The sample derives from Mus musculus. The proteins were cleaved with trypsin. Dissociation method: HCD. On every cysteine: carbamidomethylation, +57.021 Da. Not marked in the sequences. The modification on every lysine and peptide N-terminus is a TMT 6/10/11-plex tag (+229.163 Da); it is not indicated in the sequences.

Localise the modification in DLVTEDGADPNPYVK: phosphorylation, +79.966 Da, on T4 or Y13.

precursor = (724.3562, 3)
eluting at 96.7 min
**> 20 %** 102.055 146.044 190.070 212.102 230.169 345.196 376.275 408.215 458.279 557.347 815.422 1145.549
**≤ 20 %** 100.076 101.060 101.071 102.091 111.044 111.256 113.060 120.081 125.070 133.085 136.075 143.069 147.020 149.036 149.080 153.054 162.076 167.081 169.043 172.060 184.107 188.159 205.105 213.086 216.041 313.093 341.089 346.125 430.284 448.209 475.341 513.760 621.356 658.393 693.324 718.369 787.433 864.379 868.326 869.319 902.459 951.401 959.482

Y13, not T4, is consistent with y4 2+ at 408.215, y4 at 815.422 and b9 at 1145.549. The site turns out to be Y13: DLVTEDGADPNPY(ph)VK.

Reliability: 99%
Annotation: y1 at 376.275 | y2 at 475.341 | y3 at 718.369 | y4 at 815.422 | y4 2+ at 408.215 | y6 2+ at 513.760 | b1 at 345.196 | b2 at 458.279 | b3 at 557.347 | b4 at 658.393 | b5 at 787.433 | b6 at 902.459 | b7 at 959.482 | b9 at 1145.549 | a2 at 430.284 | internal PN-CO at 184.107 | internal PN at 212.102 | internal DP at 213.086 | internal PY(ph)-CO at 313.093 | internal PY(ph) at 341.089 | internal TED at 346.125 | immonium E at 102.055 | immonium Y at 136.075 | immonium Y(ph) at 216.041 | whole tag at 230.169